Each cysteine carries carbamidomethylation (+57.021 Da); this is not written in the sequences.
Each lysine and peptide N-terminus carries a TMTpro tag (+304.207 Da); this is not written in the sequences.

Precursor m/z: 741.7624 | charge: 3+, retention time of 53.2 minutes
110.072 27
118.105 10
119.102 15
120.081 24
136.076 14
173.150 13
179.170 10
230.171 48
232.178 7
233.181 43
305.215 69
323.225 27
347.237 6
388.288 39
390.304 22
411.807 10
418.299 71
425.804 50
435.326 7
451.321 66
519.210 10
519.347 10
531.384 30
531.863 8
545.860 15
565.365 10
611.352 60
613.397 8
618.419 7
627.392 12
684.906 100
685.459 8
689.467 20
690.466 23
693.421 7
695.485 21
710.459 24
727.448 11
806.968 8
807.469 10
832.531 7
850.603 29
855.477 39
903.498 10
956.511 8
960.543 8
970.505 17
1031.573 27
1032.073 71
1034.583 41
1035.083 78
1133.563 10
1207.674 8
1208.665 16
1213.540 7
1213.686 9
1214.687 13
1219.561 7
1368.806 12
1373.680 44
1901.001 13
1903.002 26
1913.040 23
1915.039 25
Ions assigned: 451.321 is y1 +K, 611.352 is y2 +C, 855.477 is y4 +IM, 970.505 is y5 +D, 1133.563 is y6 +Y, 1373.680 is y8 +PE[+14.0157], 903.498 is y9 2+ +K, 418.299 is b1 +L, 850.603 is b2 +K, 425.804 is b2 2+, 545.860 is b4 2+ +PE[+14.0157], 627.392 is b5 2+ +Y, 1368.806 is b6 +D, 684.906 is b6 2+, 806.968 is b8 2+ +IM, 390.304 is a1, 519.210 is internal-PE[+14.0157]YD, 136.076 is immonium Y, 305.215 is tag ion, 807.469 is b8 2+ isotope
Best hit: LKPE[+14.0157]YDIMCK [good, 90%]
PTMs: methylation on E4 | Chemical formula: C82[13C]21H170N16[15N]6O26S2 | Theoretical neutral mass: 2222.2625 Da | Mass error: +1.3 ppm | Bond coverage: 7 of 9 | Protein match: Obg-like ATPase 1 (OLA1, Q9NTK5) | Protein positions: 179-188 | Species: Homo sapiens | Neutral mass: 2222.265 Da | Order not shown by the fragments: P3-E4, I7-M8

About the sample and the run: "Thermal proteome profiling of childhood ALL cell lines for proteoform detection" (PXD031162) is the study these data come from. Sample source (organism): Homo sapiens. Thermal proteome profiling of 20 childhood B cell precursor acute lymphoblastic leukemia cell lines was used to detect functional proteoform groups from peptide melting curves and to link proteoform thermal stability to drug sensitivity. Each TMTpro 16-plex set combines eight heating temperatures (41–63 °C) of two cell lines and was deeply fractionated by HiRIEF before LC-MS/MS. Cells heated 3 min at 8 temperatures (41–63 °C), freeze-thaw lysis, soluble fraction digested with Lys-C/trypsin, TMTpro 16-plex labeled (two cell lines per set), HiRIEF fractionation (pI 3-10), nanoLC C18 on Q Exactive HF, DDA top5 HCD. The sample: material: cells; health: childhood B cell precursor acute lymphoblastic leukemia; extract: soluble protein after heat treatment; fraction: 55. The digesting enzyme was trypsin. The mass spectrometer used was Q Exactive HF, with HCD as the fragmentation method.